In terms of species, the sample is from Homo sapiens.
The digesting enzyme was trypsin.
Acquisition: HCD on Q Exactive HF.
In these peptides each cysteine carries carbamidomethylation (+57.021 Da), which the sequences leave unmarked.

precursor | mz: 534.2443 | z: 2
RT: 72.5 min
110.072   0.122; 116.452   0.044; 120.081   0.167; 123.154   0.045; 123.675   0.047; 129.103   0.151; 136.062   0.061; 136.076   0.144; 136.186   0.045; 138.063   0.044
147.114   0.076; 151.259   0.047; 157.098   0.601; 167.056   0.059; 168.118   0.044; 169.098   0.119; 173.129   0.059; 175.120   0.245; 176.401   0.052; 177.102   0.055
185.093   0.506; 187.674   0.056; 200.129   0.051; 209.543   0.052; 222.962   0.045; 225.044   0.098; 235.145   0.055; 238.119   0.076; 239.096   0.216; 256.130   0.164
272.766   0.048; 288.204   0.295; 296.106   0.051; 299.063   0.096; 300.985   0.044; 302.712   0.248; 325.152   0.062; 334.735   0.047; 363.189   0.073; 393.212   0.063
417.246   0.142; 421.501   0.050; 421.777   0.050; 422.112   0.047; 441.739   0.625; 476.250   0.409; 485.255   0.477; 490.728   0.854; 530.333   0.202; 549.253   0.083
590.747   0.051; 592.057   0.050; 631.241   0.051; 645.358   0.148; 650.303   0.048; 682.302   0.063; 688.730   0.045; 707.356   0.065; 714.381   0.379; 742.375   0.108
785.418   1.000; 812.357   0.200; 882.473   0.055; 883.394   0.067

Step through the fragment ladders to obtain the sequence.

Neutral mass 1066.474 Da (precursor m/z 534.2443, 2+).

y ions: C-terminus first, starting mass water plus a proton (19.018):
y1 175.120: +156.102 = R
y2 288.204: +113.084 = L/I
y3 417.246: +129.042 = E
y4 530.333: +113.087 = L/I
y5 645.358: +115.025 = D
y6 812.357: +166.999 = S(+79.97)
y7 883.394: +71.037 = A
The gap from the last y ion to the whole peptide (MH+) is 184.09, which corresponds to a gap, perhaps P + S

In the b series, reading runs from the N-terminus and begins at a proton (1.007):
b2 185.093: +184.086 = a gap, perhaps P + S
b3 256.130: +71.037 = A

These steps get as far as [gap 184.086]AS[Phospho]DLELR, leaving the gaps open. Read L as L or I.

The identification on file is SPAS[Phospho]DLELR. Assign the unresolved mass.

184.086: SP, 184.085 by calculation
Peptide mass: 1066.470 Da (calculated).

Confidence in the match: 0.99
Peak assignments: 785.418 = y7-H3PO4; 490.728 = y8^2+; 441.739 = y8-H3PO4^2+; 157.098 = a2; 185.093 = b2; 485.255 = p-H3PO4^2+; 714.381 = y6-H3PO4; 288.204 = y2; 175.120 = y1; 530.333 = y4; 812.357 = y6; 256.130 = b3; 645.358 = y5; 417.246 = y3; 169.098 = int. PA; 238.119 = b3-H2O; 883.394 = y7; 682.302 = b7-H3PO4; 393.212 = y7-H3PO4^2+; 325.152 = b4-H3PO4; 882.473 = y8-H3PO4